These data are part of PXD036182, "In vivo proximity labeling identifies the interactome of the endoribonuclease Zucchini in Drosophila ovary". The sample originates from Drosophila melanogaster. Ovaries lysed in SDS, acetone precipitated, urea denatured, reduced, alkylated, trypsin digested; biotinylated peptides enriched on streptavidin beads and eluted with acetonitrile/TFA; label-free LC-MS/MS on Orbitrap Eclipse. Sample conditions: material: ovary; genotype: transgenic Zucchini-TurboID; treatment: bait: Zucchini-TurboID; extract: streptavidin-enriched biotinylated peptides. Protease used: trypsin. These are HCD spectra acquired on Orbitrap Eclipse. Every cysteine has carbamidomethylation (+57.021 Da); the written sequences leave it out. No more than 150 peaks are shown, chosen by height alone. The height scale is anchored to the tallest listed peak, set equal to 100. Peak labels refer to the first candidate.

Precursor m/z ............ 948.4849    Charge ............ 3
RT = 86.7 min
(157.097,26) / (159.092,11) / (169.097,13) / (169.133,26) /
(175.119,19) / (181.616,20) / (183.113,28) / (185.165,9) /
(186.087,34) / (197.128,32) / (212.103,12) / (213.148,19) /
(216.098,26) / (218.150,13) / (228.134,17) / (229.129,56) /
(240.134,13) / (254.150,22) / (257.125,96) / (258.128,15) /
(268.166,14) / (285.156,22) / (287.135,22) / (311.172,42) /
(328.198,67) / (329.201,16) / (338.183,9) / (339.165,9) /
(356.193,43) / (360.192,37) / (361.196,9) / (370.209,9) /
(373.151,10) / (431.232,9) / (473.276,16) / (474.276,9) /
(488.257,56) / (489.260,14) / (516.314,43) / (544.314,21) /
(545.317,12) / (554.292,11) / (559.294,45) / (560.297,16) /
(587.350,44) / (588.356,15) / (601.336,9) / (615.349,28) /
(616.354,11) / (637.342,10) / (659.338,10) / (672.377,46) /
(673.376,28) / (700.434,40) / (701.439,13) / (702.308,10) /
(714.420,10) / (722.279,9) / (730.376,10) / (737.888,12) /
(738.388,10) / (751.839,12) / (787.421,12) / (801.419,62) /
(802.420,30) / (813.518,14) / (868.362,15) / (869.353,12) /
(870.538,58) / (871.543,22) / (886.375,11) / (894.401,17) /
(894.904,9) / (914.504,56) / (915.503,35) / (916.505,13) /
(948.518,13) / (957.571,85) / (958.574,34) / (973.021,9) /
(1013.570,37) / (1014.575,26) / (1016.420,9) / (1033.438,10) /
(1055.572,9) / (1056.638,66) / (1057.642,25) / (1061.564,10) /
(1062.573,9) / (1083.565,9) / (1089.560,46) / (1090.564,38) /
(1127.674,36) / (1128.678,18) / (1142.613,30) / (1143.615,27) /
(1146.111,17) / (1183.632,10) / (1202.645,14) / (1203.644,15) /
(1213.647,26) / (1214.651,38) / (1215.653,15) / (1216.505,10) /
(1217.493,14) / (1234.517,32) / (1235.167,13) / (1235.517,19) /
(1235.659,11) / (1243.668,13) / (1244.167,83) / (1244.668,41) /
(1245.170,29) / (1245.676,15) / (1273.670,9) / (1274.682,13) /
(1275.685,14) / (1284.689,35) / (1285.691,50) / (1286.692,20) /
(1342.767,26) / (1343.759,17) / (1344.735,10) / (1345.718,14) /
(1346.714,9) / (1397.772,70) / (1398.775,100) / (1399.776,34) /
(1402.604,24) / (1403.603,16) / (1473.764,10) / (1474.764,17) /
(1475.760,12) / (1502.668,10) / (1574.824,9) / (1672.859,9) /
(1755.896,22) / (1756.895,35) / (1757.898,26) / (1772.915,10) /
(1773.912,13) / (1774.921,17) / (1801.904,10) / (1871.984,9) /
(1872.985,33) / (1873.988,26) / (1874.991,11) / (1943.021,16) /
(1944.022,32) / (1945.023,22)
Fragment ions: y2 +AK 218.15, y5 +GQI 516.31, y6 +A 587.35, y7 +I 700.43, y8 +I 813.52, y9 +G 870.54, y10 +S 957.57, y11 +V 1056.64, y12 +A 1127.67, y14 +SQ 1342.77, b8 886.38, b9 +F 1033.44, b11 +SN 1234.52, b13 +PA 1402.60, b4-H2O 373.15, b7-NH3 722.28, b8-H2O 868.36, b8-NH3 869.35, b9-NH3 1016.42, b11-H2O 1216.51, b11-NH3 1217.49, a3 216.10, internal-AGQ 257.13, internal-PAV 268.17, internal-SQA 287.14, internal-IAGQ 370.21, internal-PAVSQA 554.29, internal-AGQ 13C 258.13, y6 13C 588.36, y7 13C 701.44, y9 13C 871.54, y10 13C 958.57, y11 13C 1057.64, y12 13C 1128.68, b11 13C 1235.52, y14 13C 1343.76, b13 13C 1403.60
Plausible peptides:
- EGGFFSNFFSNPAVSQAVSGIIAGQIAK (very strong, 99%)
Mods: none
Molecular formula: C130H195N33O39
Monoisotopic mass: 2842.4290 Da
Error: +1.4 ppm
Matched intensity: 27%
Cleavages seen: 14 of 27